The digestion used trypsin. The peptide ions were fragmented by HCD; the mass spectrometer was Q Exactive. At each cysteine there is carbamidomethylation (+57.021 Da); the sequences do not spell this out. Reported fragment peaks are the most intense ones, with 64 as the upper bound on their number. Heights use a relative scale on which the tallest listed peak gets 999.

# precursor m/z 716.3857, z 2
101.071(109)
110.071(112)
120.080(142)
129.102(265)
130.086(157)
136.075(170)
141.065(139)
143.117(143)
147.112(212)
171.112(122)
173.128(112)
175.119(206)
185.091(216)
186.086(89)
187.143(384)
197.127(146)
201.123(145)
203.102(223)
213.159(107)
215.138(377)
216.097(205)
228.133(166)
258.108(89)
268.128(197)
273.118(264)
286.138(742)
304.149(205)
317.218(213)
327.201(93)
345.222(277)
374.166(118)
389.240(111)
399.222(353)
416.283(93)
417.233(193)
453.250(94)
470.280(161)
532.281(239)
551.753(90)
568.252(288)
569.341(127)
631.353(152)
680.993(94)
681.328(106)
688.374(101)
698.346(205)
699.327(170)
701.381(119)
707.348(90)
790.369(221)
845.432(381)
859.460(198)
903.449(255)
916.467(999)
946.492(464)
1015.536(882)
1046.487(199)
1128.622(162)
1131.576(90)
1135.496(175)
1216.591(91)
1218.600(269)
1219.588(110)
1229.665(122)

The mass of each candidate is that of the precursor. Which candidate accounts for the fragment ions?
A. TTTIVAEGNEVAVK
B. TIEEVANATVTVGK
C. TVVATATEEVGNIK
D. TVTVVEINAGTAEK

Option: A; peptide: TTTIVAEGNEVAVK.

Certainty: almost certain, 99%
Annotation: 916.467 y9; 1015.536 y10; 286.138 b3-H2O; 845.432 y8; 399.222 b4-H2O; 129.102 y1-H2O; 203.102 b2; 185.091 b2-H2O; 317.218 y3; 147.112 y1; 304.149 b3; 417.233 b4; 1128.622 y11; 130.086 y1-NH3; 1229.665 y12; 389.240 a4; 416.283 y4; 258.108 int. AEG